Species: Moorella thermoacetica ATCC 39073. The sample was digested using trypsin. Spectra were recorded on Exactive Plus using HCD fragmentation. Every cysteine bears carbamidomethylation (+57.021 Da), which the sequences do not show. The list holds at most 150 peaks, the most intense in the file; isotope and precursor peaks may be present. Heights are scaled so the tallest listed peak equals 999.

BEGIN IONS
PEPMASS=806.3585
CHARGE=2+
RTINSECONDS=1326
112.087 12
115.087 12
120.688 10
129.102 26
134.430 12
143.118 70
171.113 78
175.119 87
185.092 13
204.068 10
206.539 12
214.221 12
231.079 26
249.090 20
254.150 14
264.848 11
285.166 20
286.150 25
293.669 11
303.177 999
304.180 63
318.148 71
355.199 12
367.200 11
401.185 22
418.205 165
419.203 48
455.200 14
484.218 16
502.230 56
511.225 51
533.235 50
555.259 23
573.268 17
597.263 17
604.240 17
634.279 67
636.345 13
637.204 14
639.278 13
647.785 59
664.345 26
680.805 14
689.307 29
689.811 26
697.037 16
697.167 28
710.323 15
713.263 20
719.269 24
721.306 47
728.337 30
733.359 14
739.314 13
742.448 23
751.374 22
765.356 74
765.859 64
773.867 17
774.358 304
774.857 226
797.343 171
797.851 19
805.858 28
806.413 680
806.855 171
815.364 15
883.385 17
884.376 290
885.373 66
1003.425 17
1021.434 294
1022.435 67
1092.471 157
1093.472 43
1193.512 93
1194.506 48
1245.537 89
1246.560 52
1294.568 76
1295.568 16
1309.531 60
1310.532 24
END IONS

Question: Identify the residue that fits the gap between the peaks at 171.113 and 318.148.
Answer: Gap of 147.035 observed, consistent with residue mass 147.035 for methionine (M) with oxidation.

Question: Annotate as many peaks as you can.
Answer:
175.119 y1
303.177 y2
418.205 y3
533.235 y4
634.279 y5
797.343 y6
884.376 y7
1021.434 y8
511.225 y8++
1092.471 y9
1193.512 y10
597.263 y10++
1294.568 y11
647.785 y11++
721.306 y12++
171.113 b2
318.148 b3
728.337 b7
1309.531 b12
285.166 y2-H2O
286.150 y2-NH3
1003.425 y8-H2O
639.278 y11-NH3++
689.307 y12-CH4SO++
254.150 b3-CH4SO
355.199 b4-CH4SO
401.185 b4-H2O
502.230 b5-H2O
573.268 b6-H2O
664.345 b7-CH4SO
710.323 b7-H2O
751.374 b8-CH4SO
1245.537 b12-CH4SO
143.118 a2
774.358 prec-CH4SO++
231.079 internal-M[+15.9949]T-H2O
249.090 internal-M[+15.9949]T
112.087 immonium R-NH3
304.180 y2 iso1
689.811 y12-CH4SO++ iso1
774.857 prec-CH4SO++ iso1
885.373 y7 iso1
1022.435 y8 iso1
1093.472 y9 iso1
1194.506 y10 iso1
1295.568 y11 iso1
1310.532 b12 iso1

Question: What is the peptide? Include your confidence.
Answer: GLM[+15.9949]TTAHSYTN[+0.9840]DQR
Probability correct: 99%

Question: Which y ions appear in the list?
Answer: y1, y2, y3, y4, y5, y6, y7, y8, y9, y10, y11 and y12.